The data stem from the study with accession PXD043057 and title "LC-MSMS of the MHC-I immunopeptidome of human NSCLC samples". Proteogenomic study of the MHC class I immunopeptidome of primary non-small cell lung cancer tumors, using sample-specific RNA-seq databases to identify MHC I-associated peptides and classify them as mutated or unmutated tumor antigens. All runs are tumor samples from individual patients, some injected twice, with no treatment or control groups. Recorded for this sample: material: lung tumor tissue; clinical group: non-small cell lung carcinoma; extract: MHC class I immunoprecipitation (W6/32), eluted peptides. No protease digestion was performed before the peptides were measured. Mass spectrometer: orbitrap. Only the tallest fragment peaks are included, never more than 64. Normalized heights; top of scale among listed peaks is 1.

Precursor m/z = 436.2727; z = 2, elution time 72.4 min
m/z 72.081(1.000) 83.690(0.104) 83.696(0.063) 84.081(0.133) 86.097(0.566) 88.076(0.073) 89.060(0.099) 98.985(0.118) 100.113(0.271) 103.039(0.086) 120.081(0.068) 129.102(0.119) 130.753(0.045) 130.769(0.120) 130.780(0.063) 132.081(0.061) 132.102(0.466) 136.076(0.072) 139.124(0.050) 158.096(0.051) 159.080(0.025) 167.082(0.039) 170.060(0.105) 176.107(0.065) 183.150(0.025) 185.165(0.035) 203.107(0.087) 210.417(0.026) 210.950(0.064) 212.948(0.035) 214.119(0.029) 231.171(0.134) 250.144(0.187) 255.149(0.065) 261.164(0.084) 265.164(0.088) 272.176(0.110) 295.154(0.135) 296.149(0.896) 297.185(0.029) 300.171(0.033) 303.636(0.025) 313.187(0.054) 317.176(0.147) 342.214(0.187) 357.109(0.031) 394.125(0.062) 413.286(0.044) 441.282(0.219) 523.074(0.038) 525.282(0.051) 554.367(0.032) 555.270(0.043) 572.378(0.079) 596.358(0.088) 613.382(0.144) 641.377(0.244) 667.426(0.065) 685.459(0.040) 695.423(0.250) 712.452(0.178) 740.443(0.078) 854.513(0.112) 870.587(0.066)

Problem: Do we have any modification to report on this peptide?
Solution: No modifications to list.

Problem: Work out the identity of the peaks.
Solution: 72.081 imm(V) | 84.081 imm(K-NH3) | 86.097 imm(L/I) | 132.102 y1 | 214.119 int GGV | 231.171 y2 | 272.176 a2 | 300.171 b2 | 313.187 int GGVV | 342.214 int KGGV | 525.282 b5-NH3 | 572.378 y6 | 613.382 a6 | 641.377 b6 | 685.459 y7 | 712.452 a7 | 740.443 b7

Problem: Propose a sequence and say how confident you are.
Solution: WLKGGVVL (probable, 95%)

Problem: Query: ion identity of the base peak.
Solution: What appears at m/z 72.081 is imm(V), namely the immonium ion of valine.

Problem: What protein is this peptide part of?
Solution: Basigin (BSG, P35613), residues 171 to 178.

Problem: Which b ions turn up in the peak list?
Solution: b2, b6 and b7.